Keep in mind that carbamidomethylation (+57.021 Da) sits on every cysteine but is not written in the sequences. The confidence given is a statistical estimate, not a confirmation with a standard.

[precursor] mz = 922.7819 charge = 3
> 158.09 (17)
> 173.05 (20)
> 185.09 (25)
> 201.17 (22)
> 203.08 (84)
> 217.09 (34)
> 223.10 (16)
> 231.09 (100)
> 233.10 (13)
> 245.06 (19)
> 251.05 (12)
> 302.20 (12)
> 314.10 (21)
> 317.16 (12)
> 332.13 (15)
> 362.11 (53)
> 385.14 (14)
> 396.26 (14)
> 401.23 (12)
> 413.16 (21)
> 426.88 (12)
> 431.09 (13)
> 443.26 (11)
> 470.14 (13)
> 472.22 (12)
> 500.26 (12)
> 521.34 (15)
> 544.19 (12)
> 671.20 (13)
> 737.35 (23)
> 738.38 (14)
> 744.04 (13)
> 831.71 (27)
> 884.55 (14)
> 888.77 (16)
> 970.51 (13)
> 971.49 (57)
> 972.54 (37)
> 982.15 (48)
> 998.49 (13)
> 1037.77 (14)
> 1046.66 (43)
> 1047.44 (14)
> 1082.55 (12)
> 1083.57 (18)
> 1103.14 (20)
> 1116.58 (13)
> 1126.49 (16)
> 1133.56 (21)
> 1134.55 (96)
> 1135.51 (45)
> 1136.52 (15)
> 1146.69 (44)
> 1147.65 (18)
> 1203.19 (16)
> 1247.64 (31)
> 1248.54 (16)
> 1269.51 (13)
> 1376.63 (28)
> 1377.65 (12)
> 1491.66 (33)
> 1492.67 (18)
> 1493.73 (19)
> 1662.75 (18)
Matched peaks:
b2: 231.09
y9: 1134.55
a2: 203.08
y8: 971.49
b3: 362.11
y17^2: 982.15
y9+i: 1135.51
y20^2: 1146.69
y18^2: 1046.66
y8+i: 972.54
y12: 1491.66
y10: 1247.64
y11: 1376.63
y14^2: 831.71
y6: 737.35
y19^2: 1103.14
y12+i: 1492.67
y10+i: 1248.54
y21^2: 1203.19
y15^2: 888.77
y4: 521.34
y7: 884.55
y6+i: 738.38
y9-H2O: 1116.58
b5-H2O: 544.19
y11+i: 1377.65
Putative IDs:
1. MVMISLEGEDGLDEIYSFSESLR[Label:13C(6)15N(4)]K[Label:13C(6)15N(2)] (prob. 99%)
Chemical formula: C107[13C]12H190N22[15N]6O42S2
Precursor error: -0.7 ppm
Explained intensity: 60%
Cleavages seen: 16 of 23
Source protein: X-ray repair cross-complementing protein 5 (XRCC5, P13010)
Residues: 210-233
Precursor neutral mass: 2765.324 Da
Residues the ladder does not order: M1-V2, G8-E9, G11-L12, S19-E20, S21-K24

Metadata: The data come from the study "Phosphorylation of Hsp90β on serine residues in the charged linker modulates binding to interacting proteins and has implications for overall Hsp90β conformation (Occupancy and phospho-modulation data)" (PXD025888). The sample comes from Homo sapiens. Mass spectrometer used: Orbitrap Fusion. Fragment m/z values are accurate only to about 0.5.